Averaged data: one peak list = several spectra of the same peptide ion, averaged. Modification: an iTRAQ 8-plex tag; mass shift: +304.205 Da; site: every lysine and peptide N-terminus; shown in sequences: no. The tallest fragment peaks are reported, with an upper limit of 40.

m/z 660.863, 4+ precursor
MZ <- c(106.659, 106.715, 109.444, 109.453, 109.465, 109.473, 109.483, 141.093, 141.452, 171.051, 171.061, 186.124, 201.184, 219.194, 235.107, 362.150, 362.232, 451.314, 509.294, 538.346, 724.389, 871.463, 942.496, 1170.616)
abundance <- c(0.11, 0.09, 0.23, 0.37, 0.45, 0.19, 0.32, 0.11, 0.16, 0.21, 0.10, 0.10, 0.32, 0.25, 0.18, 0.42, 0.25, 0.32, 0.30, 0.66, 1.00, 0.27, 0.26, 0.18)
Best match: GFTNFALDFLMGGVSAAVSK (probable)
Organism: Arabidopsis thaliana
Peak labels: {"b4": 724.389, "y2": 538.346, "y1": 451.314, "b2": 509.294, "b5": 871.463, "b6": 942.496, "b1": 362.232, "b8": 1170.616}

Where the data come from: Taxonomy: Arabidopsis thaliana. How were the ions fragmented? By HCD.